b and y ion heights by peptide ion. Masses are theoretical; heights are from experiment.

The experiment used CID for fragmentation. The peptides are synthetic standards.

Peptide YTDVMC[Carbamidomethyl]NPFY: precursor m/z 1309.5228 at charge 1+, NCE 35
426.202 21 y3
479.214 3 b4
540.245 29 y4
610.254 11 b5
700.276 23 y5
770.285 13 b6
831.316 32 y6
884.328 100 b7
930.385 14 y7
981.380 13 b8
1045.412 7 y8
1128.449 85 b9
1146.459 21 y9

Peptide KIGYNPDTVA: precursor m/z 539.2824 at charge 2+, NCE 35
189.123 3 y2
445.224 7 b8 2+
462.271 29 b4
494.759 100 b9 2+
502.251 10 y5
576.314 9 b5
616.294 6 y6
788.394 4 b7
836.378 2 y8
889.441 18 b8
988.510 4 b9

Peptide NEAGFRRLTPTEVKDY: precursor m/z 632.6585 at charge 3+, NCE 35
244.093 2 b2
297.108 12 y2
416.215 3 b7 2+
425.203 6 y3
426.211 2 y7 2+
523.281 3 b9 2+
524.271 9 y4
622.331 3 b11 2+
686.852 77 b12 2+
736.386 58 b13 2+
791.423 9 y13 2+
800.434 100 b14 2+
826.941 8 y14 2+
851.415 3 y7
857.947 32 b15 2+

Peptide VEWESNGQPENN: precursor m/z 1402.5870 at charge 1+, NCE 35
473.199 22 y4
544.240 4 b4
601.258 2 y5
658.279 2 y6
745.315 3 b6
772.322 7 y7
802.337 6 b7
859.354 15 y8
930.395 100 b8
988.397 10 y9
1156.491 22 b10
1174.476 42 y10
1270.533 41 b11

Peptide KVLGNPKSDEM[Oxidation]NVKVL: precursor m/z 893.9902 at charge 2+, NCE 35
341.255 2 b3
359.265 4 y3
398.276 2 b4
470.267 5 b9 2+
482.244 1 y8 2+
512.319 4 b5
534.788 2 b10 2+
572.377 2 y5
608.306 2 b11 2+
638.334 2 y11 2+
665.327 2 b12 2+
714.861 18 b13 2+
719.412 4 y6
723.867 6 y13 2+
737.467 7 b7
778.909 38 b14 2+
780.409 10 y14 2+
824.499 2 b8
828.443 100 b15 2+
829.943 23 y15 2+
848.455 12 y7
939.526 14 b9
963.482 1 y8
1050.514 4 y9
1068.568 4 b10
1178.609 1 y10
1215.604 1 b11
1275.661 7 y11
1329.647 2 b12
1428.715 7 b13
1446.726 1 y13